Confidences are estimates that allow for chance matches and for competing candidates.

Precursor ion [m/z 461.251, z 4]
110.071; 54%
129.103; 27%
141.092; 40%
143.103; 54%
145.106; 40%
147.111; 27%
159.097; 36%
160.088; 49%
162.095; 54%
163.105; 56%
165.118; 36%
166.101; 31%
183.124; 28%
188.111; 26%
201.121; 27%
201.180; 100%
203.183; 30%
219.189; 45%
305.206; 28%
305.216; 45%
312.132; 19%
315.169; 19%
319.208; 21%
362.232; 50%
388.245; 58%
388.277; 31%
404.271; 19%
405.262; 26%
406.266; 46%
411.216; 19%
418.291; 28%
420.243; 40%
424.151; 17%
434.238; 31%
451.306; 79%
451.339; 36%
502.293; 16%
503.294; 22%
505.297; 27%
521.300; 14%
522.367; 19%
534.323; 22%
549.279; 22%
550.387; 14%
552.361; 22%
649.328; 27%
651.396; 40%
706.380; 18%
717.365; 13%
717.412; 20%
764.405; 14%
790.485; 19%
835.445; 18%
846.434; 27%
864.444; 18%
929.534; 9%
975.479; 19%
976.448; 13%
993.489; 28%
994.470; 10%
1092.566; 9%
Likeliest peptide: [iTRAQ8plex]-TQDGGTEVVEAK[iTRAQ8plex] (high, 90%)
Modifications: an iTRAQ 8-plex tag on the N-terminus and an iTRAQ 8-plex tag on K12
Molecular formula: C64[13C]14H132N20[15N]2O28
Theoretical neutral mass: 1840.9992 Da
Share of listed intensity explained: 16%
Bonds covered: 8 of 11
Measured neutral mass: 1840.975 Da
Ions assigned: [(522.367, "y2"), (651.396, "y3"), (406.266, "b1"), (534.323, "b2"), (706.380, "b4"), (864.444, "b6"), (993.489, "b7"), (1092.566, "b8"), (846.434, "b6-H2O"), (975.479, "b7-H2O"), (976.448, "b7-NH3"), (305.216, "cleaved tag")]

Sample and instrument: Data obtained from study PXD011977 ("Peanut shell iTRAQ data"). Sample from Arachis hypogaea. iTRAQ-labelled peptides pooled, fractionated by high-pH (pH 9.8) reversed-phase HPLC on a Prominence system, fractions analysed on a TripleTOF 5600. The digestion used trypsin. The mass spectrometer was TripleTOF 5600.